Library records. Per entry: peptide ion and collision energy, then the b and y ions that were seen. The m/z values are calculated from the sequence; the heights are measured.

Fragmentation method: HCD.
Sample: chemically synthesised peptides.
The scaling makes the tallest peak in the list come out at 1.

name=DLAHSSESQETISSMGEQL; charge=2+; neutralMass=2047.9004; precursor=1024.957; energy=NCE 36
m/z          Abundance    ion
======================================
132.102      0.30         y(1)
229.118      0.36         b(2)
260.160      1.00         y(2)
300.155      0.09         b(3)
437.214      0.94         b(4)
446.225      0.19         y(4)
524.246      0.98         b(5)
542.731      0.32         b(10)++
577.265      0.19         y(5)
593.255      0.79         b(11)++
611.278      0.30         b(6)
740.321      0.79         b(7)
827.353      0.45         b(8)
955.412      0.55         b(9)
1084.454     0.91         b(10)
1185.502     0.45         b(11)
1298.586     0.28         b(12)
//

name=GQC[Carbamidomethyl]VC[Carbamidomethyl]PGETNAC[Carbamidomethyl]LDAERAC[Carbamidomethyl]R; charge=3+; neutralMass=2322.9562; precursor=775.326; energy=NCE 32
m/z          Abundance    ion
======================================
175.119      0.04         y(1)
186.087      0.12         b(2)
346.118      0.21         b(3)
381.687      0.03         y(6)++
406.187      0.03         y(3)
445.186      0.03         b(4)
562.288      0.02         y(4)
611.277      0.02         y(10)++
668.298      0.04         y(11)++
718.822      0.09         y(12)++
762.368      0.11         y(6)
811.854      0.09         y(14)++
860.380      1.00         y(15)++
877.394      0.02         y(7)
940.396      0.56         y(16)++
989.930      0.20         y(17)++
1069.945     0.20         y(18)++
//

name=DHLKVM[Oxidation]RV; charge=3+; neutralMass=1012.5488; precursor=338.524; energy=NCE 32
m/z          Abundance    ion
======================================
118.086      0.04         y(1)
253.093      1.00         b(2)
324.697      0.15         y(5)++
366.177      0.31         b(3)
381.239      0.09         y(6)++
421.223      0.28         y(3)
494.272      0.03         b(4)
520.291      0.31         y(4)
648.386      0.08         y(5)
//

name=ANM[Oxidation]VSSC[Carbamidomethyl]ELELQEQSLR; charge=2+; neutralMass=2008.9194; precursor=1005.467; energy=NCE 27
m/z          Abundance    ion
======================================
175.119      0.18         y(1)
186.087      0.12         b(2)
288.203      0.09         y(2)
333.123      1.00         b(3)
375.235      0.32         y(3)
432.191      0.31         b(4)
503.294      0.27         y(4)
519.223      0.13         b(5)
606.255      0.04         b(6)
632.336      0.47         y(5)
760.395      0.58         y(6)
766.286      0.04         b(7)
873.479      0.54         y(7)
895.328      0.05         b(8)
912.927      0.07         y(15)++
969.948      0.01         y(16)++
1002.521     0.48         y(8)
1008.412     0.07         b(9)
1115.605     0.32         y(9)
1137.455     0.08         b(10)
1244.648     0.22         y(10)
1250.539     0.05         b(11)
1378.598     0.03         b(12)
1404.679     0.27         y(11)
1491.711     0.37         y(12)
1507.640     0.02         b(13)
1578.743     0.67         y(13)
1677.811     0.17         y(14)
//

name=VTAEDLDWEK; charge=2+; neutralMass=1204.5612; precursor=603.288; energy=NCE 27
m/z          Abundance    ion
======================================
147.113      0.03         y(1)
201.123      0.34         b(2)
276.155      0.04         y(2)
401.203      0.02         b(4)
462.235      0.10         y(3)
503.230      0.03         y(8)++
516.230      0.02         b(5)
553.754      0.07         y(9)++
577.262      0.10         y(4)
690.346      0.11         y(5)
805.373      0.26         y(6)
934.415      0.32         y(7)
1005.452     1.00         y(8)
1106.500     0.34         y(9)
//

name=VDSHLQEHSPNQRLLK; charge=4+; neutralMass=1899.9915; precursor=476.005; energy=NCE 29
m/z          Abundance    ion
======================================
147.113      0.21         y(1)
187.144      0.04         y(3)++
215.103      0.10         b(2)
260.197      0.03         y(2)
434.772      0.21         y(7)++
473.723      0.05         b(8)++
478.288      0.22         y(8)++
488.276      0.07         y(12)+++
510.247      0.06         b(13)+++
517.239      0.04         b(9)++
533.962      0.19         y(13)+++
546.817      0.06         y(9)++
547.941      0.05         b(14)+++
552.278      0.02         b(5)
562.973      0.40         y(14)+++
585.636      0.06         b(15)+++
601.315      1.00         y(15)+++
611.339      0.06         y(10)++
675.368      0.11         y(11)++
731.910      0.17         y(12)++
800.439      0.03         y(13)++
821.408      0.03         b(14)++
868.536      0.14         y(7)
955.568      0.05         y(8)
//

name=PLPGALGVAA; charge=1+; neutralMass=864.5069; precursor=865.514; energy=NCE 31
m/z          Abundance    ion
======================================
161.092      0.03         y(2)
211.144      0.16         b(2)
365.218      0.05         b(4)
436.255      0.29         b(5)
549.340      0.24         b(6)
606.361      0.28         b(7)
655.377      1.00         y(8)
705.429      0.26         b(8)
768.461      0.05         y(9)
776.466      0.15         b(9)
//